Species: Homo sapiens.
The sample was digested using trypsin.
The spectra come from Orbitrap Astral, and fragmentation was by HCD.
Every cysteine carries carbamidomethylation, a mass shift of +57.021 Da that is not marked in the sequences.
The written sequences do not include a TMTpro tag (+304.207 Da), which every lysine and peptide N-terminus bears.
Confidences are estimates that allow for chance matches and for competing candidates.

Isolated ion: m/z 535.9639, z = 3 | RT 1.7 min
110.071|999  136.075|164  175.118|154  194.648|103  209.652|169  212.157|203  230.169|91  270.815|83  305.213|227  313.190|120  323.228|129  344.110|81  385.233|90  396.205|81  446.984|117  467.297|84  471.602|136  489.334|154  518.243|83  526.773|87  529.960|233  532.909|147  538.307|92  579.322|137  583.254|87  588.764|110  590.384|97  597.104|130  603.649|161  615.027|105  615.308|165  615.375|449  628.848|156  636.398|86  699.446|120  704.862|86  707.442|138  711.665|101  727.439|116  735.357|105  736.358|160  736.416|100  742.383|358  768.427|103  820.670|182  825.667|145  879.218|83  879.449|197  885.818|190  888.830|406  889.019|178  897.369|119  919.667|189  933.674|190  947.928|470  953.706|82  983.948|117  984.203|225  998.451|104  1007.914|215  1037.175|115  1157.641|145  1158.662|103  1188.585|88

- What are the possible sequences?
  LATHHYLYQR
Confidence: confident, 99%

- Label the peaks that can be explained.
  110.071 is Imm-H, 742.383 is y5, 529.960 is parent-H2O³⁺, 305.213 is intact tag, 879.449 is y6, 136.075 is Imm-Y, 175.118 is y1, 489.334 is b2, 579.322 is y4, 699.446 is a4, 727.439 is b4, 590.384 is b3, 1188.585 is y9